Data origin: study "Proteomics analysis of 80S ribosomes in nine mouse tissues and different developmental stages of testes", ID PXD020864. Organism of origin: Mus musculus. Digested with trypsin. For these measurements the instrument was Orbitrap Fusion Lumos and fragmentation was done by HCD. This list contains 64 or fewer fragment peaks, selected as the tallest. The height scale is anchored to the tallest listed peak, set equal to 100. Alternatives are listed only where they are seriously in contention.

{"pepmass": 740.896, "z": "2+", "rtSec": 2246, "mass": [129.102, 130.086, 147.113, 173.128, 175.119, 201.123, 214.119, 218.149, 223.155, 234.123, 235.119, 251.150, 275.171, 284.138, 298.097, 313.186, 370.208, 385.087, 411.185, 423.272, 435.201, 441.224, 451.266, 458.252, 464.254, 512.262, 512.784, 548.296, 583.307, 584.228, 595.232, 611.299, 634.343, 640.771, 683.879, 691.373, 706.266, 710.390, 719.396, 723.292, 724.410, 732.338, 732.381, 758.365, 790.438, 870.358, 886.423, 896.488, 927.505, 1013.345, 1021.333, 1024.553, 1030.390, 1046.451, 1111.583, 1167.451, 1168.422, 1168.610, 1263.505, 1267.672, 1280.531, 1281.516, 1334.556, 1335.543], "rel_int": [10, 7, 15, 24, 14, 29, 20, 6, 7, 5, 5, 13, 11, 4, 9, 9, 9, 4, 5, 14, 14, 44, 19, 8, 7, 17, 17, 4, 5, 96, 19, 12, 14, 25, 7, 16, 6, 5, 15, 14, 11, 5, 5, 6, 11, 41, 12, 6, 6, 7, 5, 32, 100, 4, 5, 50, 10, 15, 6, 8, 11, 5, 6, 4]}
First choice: [+43.0058]-AVVGSPHVSTASAVR
How sure: 0.80
Alternative assignments: none of these, probability 0.20
What each peak is:
mz,ion
175.12,y1+
214.12,b2+
313.19,b3+
370.21,b4+
464.25,y9++
512.78,y10++
634.34,y13++
683.88,y14++
691.37,y7+
732.38,precursor-NH3++
790.44,y8+
927.51,y9+
1024.55,y10+
1111.58,y11+
1168.61,y12+
1267.67,y13+